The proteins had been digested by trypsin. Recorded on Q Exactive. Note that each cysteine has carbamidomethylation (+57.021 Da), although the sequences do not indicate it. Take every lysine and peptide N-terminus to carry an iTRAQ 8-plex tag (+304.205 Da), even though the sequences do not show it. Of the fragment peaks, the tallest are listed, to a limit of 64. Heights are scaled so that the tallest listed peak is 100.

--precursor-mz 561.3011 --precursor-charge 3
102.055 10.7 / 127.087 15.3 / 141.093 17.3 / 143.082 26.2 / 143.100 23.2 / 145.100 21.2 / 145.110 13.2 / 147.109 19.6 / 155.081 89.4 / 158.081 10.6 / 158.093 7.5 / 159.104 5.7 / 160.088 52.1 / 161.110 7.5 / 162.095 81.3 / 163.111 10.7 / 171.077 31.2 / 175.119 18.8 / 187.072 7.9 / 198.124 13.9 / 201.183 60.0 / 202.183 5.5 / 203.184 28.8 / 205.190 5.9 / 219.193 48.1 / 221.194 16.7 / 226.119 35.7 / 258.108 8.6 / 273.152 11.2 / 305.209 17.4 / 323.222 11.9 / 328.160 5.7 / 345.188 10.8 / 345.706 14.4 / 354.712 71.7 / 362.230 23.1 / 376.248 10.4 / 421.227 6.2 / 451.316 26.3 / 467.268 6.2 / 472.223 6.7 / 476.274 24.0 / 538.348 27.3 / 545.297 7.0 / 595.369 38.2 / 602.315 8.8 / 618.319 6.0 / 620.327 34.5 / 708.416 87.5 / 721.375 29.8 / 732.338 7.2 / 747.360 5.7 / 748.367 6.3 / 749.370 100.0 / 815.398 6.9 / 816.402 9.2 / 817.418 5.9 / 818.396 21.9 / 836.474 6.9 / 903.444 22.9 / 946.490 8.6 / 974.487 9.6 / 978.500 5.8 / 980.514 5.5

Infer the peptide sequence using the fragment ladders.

The 3+ precursor ion, m/z 561.3011, has neutral mass 1680.881 Da.

The y series is read from the C-terminus and starts from water plus a proton (19.018):
y1 451.316: +432.298 = K(+304.21)
y2 538.348: +87.032 = S
y3 595.369: +57.021 = G
y4 708.416: +113.047 = P(+15.99)
y ion 836.474: +128.058 = a gap that fits Q, or A + G (order open)
Gap from the last y ion to MH+: 845.41 = residues left unassigned

We read the b series from the N-terminus, starting from a proton (1.007):
b1 362.230: +361.223 = G with the terminal +304.21
b2 476.274: +114.044 = N
b4 620.327: +144.053 = a gap that fits G + S (order open)
b5 749.370: +129.043 = E
b7 903.444: +154.074 = a gap that fits G + P (order open)
b8 974.487: +71.043 = A

Joining the ladders at b 749.370 and y 836.474: 97.05 = P
Joining the ladders at b 903.444 and y 836.474: 57.02 = G

From these steps alone: GN{144.053}EPGAP[Oxidation]GSK.

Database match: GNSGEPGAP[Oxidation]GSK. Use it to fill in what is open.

144.053 = SG (calculated 144.053)
The peptide's calculated mass is 1680.889 Da.

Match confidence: highly likely
Assignments: 102.055 imm. E; 226.119 PGA internal; 258.108 P[Oxidation]GS internal; 305.209 cleaved tag; 345.706 y4-H2O++; 354.712 y4++; 362.230 b1; 451.316 y1; 467.268 y7++; 476.274 b2; 538.348 y2; 545.297 b3-H2O; 595.369 y3; 602.315 b4-H2O; 620.327 b4; 708.416 y4; 721.375 a5; 732.338 b5-NH3; 749.370 b5; 836.474 y6; 903.444 b7; 946.490 a8; 974.487 b8